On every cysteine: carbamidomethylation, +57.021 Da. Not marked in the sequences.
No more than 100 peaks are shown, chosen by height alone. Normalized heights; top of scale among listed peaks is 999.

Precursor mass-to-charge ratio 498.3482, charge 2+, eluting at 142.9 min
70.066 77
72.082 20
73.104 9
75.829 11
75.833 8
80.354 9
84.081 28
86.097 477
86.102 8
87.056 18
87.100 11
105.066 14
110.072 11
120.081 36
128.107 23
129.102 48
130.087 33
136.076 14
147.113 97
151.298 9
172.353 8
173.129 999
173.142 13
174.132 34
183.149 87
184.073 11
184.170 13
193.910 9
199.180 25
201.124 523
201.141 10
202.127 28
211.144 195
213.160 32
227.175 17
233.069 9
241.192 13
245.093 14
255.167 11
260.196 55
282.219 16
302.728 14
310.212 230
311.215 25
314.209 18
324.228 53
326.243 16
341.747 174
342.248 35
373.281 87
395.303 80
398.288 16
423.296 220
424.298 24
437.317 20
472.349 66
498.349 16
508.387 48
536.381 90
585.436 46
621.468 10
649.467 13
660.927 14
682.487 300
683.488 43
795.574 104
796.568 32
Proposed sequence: SILPLVLLK (high, 99%)
Modifications: none
Formula: C49H90N10O11
Error: +2.8 ppm
Share of listed intensity explained: 89%
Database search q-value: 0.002
Taxon: Caenorhabditis elegans
Peak assignments:
- a2, 173.13
- b2, 201.12
- L/I immonium, 86.10
- y6, 682.49
- int(PLV), 310.21
- int(LPLV), 423.30
- int(LP), 211.14
- y6^2, 341.75
- y7, 795.57
- y1, 147.11
- int(PLVLL), 536.38
- int(LP-CO), 183.15
- y3, 373.28
- P immonium, 70.07
- y4, 472.35
- y2, 260.20
- int(ILP), 324.23
- y1-H2O, 129.10
- y5, 585.44
- y6 M+1, 683.49
- y6^2 M+1, 342.25
- a2 M+1, 174.13
- y1-NH3, 130.09
- int(LV), 213.16
- b2 M+1, 202.13
- K-NH3 immonium, 84.08
- int(PLV) M+1, 311.22
- int(IL-CO), 199.18
- int(LPLV) M+1, 424.30
- V immonium, 72.08
- b3, 314.21
- int(IL), 227.18
- int(LVL), 326.24
- y7^2, 398.29
- prec^2, 498.35
- L/I immonium M+1, 87.10

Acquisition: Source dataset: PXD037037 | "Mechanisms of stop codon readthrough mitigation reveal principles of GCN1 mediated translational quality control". Organisms in this study: Caenorhabditis elegans and Homo sapiens. Cleaved with trypsin. Spectra were acquired by HCD fragmentation; the instrument was Q Exactive HF.